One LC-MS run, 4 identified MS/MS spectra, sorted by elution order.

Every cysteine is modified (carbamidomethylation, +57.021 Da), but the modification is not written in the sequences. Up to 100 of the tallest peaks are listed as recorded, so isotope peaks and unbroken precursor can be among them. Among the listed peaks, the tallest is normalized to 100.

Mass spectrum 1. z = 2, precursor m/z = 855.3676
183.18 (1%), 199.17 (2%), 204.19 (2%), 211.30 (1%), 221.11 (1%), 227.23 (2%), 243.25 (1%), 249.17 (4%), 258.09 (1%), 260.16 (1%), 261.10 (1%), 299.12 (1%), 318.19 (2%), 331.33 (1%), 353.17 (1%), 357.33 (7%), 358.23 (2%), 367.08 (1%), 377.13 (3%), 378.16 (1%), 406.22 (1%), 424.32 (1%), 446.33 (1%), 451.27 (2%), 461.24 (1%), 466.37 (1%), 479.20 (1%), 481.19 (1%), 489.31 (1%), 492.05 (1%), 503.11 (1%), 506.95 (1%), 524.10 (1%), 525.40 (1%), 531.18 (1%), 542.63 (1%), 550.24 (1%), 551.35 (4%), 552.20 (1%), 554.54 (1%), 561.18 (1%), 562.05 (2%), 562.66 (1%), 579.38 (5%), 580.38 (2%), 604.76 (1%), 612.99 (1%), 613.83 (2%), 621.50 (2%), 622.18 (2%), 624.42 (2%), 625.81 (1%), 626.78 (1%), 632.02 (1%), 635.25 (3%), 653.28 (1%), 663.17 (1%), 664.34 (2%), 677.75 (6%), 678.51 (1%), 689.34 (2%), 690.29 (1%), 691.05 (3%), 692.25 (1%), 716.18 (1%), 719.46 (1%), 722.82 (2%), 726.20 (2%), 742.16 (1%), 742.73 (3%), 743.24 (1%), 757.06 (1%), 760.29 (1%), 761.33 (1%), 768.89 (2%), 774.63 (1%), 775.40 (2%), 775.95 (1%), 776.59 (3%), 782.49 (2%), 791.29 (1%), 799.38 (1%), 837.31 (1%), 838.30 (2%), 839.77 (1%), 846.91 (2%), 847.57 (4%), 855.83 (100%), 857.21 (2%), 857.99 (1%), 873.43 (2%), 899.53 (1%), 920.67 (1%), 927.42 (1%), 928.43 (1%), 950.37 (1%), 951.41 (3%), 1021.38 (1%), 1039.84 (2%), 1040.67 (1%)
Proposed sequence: [Gln->pyro-Glu]-QHQGQCDLAGEGQGGGK
Assignment confidence: almost certain
Also possible: none in contention
Chemical formula: C67H104N24O27S | Calculated mass: 1708.7223 Da | Precursor mass error: -1.0 ppm
Annotated peaks: 249.17 b2, 377.13 b3, 318.19 y4, 689.34 y8, 873.43 y10, 204.19 y2, 837.31 b7, 446.33 y5, 760.29 y9, 221.11 a2, 1021.38 b9, 690.29 y8 13C, 406.22 a4, 261.10 y3, 950.37 b8

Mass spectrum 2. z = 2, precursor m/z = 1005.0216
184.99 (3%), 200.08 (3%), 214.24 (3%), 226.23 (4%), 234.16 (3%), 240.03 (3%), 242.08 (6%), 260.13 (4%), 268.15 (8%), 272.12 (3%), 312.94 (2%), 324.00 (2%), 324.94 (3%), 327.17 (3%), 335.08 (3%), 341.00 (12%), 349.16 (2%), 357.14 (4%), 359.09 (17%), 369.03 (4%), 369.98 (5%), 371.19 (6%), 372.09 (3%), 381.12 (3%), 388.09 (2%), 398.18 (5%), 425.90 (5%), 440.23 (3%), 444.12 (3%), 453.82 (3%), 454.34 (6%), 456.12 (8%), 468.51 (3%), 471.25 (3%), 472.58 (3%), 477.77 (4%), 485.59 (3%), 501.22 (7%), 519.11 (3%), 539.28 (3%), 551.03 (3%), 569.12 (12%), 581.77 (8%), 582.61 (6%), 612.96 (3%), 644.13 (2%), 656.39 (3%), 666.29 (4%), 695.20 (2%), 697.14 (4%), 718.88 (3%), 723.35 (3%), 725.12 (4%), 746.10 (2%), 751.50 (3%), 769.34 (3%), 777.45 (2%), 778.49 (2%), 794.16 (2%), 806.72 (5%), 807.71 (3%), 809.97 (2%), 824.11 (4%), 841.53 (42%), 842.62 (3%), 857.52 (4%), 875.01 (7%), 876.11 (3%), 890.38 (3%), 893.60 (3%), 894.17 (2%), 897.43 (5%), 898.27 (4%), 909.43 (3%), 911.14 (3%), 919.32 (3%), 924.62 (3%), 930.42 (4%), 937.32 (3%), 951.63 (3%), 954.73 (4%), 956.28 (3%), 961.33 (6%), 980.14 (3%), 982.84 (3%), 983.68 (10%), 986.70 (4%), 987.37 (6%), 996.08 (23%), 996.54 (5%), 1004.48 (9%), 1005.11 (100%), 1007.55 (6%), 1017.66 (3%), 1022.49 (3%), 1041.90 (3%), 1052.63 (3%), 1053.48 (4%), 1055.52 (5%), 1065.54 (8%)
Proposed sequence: [Gln->pyro-Glu]-QCSLKPTQEIPQDLQIK
Assignment confidence: almost certain
Also possible: none in contention
Chemical formula: C87H145N23O29S | Calculated mass: 2008.0299 Da | Precursor mass error: -0.6 ppm
Annotated peaks: 841.53 y7, 996.08 parent-H2O^2, 359.09 b3, 341.00 b3-H2O, 1065.54 y9-H2O, 501.22 y4, 454.34 b4-H2O, 371.19 y3-NH3, 1055.52 b9, 954.73 y8, 260.13 y2, 477.77 y8^2, 842.62 y7 13C, 909.43 b8-NH3, 272.12 b2, 444.12 a4

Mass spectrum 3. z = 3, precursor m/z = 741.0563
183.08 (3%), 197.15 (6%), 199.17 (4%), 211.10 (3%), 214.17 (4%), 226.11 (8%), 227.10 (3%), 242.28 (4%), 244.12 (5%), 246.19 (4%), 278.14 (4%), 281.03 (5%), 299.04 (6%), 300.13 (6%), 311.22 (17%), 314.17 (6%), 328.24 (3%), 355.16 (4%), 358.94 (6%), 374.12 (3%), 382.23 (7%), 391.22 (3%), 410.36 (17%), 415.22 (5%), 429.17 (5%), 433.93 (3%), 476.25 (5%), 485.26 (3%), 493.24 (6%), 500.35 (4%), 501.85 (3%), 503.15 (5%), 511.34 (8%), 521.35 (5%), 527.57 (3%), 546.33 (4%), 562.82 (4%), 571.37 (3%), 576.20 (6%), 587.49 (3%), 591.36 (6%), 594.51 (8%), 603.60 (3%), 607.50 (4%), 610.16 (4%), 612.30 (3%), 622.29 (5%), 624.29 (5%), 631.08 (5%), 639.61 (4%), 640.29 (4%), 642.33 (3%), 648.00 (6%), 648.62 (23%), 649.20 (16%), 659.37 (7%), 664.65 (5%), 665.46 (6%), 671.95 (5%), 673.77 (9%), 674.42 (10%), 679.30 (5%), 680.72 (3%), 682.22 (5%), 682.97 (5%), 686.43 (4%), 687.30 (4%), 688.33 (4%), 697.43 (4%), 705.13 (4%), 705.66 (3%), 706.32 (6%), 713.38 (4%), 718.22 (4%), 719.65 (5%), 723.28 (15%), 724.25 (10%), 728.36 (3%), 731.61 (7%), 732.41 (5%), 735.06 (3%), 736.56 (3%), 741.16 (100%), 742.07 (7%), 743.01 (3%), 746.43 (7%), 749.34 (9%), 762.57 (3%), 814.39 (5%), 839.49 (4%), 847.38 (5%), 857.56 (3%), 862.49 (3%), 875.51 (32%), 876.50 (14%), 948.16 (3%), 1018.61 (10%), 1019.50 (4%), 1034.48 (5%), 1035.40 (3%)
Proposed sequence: RFELLSEPQSGDLTSVALMK
Assignment confidence: almost certain
Also possible: none in contention
Chemical formula: C97H161N25O32S | Calculated mass: 2220.1460 Da | Precursor mass error: +0.5 ppm
Annotated peaks: 875.51 b7, 648.62 y6, 876.50 b7 13C, 749.34 y7, 594.51 b10^2, 659.37 b5, 746.43 b6, 1034.48 y10, 415.22 b3-H2O, 546.33 b4, 278.14 y2, 862.49 y8, 391.22 y3, 1035.40 y10 13C

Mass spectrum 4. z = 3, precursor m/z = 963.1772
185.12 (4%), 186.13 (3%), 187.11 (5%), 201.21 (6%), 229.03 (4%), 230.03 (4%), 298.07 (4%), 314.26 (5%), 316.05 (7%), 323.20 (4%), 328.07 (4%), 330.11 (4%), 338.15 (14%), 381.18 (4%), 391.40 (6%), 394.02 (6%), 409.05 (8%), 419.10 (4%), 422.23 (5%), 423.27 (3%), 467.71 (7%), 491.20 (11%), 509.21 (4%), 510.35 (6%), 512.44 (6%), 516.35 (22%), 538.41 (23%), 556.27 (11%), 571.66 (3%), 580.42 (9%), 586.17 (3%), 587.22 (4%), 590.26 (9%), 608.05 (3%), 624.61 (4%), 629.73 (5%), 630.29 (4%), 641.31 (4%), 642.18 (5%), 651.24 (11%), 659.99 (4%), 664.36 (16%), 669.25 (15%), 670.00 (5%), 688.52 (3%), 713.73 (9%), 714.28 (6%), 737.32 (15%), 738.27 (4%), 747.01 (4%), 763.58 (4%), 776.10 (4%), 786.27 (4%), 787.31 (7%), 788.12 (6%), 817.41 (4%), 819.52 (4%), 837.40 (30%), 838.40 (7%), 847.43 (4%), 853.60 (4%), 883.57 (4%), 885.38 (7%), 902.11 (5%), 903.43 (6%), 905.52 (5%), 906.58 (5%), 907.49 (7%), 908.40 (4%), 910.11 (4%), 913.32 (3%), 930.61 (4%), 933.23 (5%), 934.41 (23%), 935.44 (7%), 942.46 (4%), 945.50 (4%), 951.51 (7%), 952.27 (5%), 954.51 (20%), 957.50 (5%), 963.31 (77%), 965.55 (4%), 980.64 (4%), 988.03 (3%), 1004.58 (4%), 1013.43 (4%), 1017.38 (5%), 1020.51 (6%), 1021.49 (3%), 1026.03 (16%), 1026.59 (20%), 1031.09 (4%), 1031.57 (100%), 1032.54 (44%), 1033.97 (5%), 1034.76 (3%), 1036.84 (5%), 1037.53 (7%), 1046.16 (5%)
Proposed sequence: EPEAELPAPPQVSVEVALPPPVEHEVK
Assignment confidence: highly likely
Also possible: none in contention
Chemical formula: C131H207N31O42 | Calculated mass: 2886.5015 Da | Precursor mass error: +2.9 ppm
Annotated peaks: 1031.57 y9, 1032.54 y9 13C, 837.40 y7 or b8, 934.41 b9 or y8, 516.35 y9^2 or b10^2, 664.36 b13-H2O^2, 1026.03 y19^2 or b20^2, 669.25 b6, 338.15 b3-H2O, 651.24 b6-H2O, 556.27 b5, 580.42 b11^2

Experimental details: The analysed material came from Mus musculus. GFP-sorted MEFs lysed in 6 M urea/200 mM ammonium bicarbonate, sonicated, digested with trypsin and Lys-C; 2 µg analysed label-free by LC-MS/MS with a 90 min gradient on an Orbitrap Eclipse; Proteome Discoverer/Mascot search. Recorded for this sample: material: oncogene-expressing (E1A, HRas G12V) mouse embryonic fibroblasts; genotype: Rnf144b knockdown (shRNA); medium: DMEM with 10% FBS. The protein sample was treated with trypsin for digestion. MS2 spectra: HCD, acquired on Orbitrap Eclipse. The fragment scans are low resolution (about ±0.5 m/z).